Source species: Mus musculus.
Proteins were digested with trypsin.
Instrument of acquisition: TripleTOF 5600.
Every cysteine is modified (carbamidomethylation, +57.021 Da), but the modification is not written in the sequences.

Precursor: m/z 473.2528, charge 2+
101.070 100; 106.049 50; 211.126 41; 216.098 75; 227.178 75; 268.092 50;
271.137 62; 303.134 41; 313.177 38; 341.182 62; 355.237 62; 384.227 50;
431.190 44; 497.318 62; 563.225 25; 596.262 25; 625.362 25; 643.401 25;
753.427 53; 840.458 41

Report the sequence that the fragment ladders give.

The precursor appears at m/z 473.2528 with charge 2+; its neutral mass is 944.491 Da.

b series, read from the N-terminus, beginning at a proton (1.007):
b2 227.178: +226.171 = possibly L/I + L/I
b3 355.237: +128.059 = Q
b5 497.318: +142.081 = possibly A + A
b6 625.362: +128.044 = Q
b7 753.427: +128.065 = Q
b8 840.458: +87.031 = S
Remaining mass between the last b ion and MH+ - H2O: 87.03 = S

These steps get as far as {226.171}Q{142.081}QQSS, leaving the gaps open.

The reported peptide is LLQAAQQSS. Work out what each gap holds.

- LL: calculated 226.168, observed 226.171
- AA: calculated 142.074, observed 142.081
Whole peptide: calculated 944.493 Da, measured 944.491.

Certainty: 99%
Fragment annotation:
* 106.049 = y1
* 227.178 = b2
* 355.237 = b3
* 497.318 = b5
* 625.362 = b6
* 753.427 = b7
* 840.458 = b8
* 303.134 = y3-H2O
* 431.190 = y4-H2O
* 216.098 = int QS
* 271.137 = int QAA
* 384.227 = int LQAA
* 101.070 = immonium Q